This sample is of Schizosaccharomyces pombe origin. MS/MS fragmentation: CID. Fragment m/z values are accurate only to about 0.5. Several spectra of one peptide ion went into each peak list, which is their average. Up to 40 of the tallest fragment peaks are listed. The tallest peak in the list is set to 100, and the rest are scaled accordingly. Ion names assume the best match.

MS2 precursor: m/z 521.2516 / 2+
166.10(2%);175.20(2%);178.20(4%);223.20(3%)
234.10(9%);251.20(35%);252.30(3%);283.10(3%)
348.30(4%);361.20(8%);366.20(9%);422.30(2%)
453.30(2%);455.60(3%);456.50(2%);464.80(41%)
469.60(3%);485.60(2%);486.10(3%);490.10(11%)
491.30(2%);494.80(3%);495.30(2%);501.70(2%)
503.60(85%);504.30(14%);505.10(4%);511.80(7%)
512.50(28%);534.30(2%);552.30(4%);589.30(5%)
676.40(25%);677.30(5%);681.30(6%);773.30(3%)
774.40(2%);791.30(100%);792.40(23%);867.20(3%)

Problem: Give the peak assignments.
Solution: 175.20 is y1; 223.20 is a2; 234.10 is b2-NH3; 251.20 is b2; 348.30 is b3-H2O; 361.20 is y3; 366.20 is b3; 453.30 is b4; 464.80 is y8^2; 490.10 is y4; 491.30 is y4 13C; 512.50 is precursor-H2O^2; 534.30 is b5-H2O; 552.30 is b5; 589.30 is y5; 676.40 is y6; 677.30 is y6 13C; 681.30 is b6; 773.30 is y7-H2O; 791.30 is y7; 792.40 is y7 13C

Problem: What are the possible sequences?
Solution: LHDSVEGER, 99%

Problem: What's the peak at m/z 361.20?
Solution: m/z: 361.20 | Ion: y3 | Description: the last 3 residues (GER), charge 1+

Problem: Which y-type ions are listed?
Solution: y1, y3, y4, y5, y6, y7 and y8.

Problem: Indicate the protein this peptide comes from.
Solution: H/ACA ribonucleoprotein complex subunit cbf5 (cbf5, O14007), residues 134 to 142.